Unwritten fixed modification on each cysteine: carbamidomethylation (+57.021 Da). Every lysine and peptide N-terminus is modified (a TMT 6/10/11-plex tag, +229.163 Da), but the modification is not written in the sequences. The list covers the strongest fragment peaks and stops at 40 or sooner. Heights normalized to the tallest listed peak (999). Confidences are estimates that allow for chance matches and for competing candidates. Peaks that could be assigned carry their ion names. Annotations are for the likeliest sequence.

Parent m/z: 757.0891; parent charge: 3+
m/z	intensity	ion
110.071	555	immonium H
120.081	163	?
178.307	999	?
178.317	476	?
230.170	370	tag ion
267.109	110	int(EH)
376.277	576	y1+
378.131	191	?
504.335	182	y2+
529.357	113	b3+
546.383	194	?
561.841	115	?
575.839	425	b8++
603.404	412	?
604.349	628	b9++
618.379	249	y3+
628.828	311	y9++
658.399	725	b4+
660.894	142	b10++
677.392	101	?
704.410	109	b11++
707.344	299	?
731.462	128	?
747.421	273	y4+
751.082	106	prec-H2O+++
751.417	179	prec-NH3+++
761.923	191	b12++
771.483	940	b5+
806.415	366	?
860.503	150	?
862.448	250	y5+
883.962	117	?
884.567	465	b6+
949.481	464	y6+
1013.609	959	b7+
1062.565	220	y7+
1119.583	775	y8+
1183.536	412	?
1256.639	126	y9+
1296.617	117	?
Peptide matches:
* SLVEIIEHGLSDENQK 0.99
Mods: only the fixed ones
Molecular formula: C93[13C]8H167N23[15N]2O33
Theoretical neutral mass: 2268.2367 Da
Matched intensity: 69%
Cleavages seen: 13 of 15
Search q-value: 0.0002
Precursor neutral mass: 2268.245 Da
Stretches of unproven order: S1-V3

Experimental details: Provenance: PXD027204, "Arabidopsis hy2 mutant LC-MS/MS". organism=Arabidopsis thaliana. Proteolytic enzyme: trypsin. Which instrument and fragmentation? Orbitrap Fusion Lumos and HCD.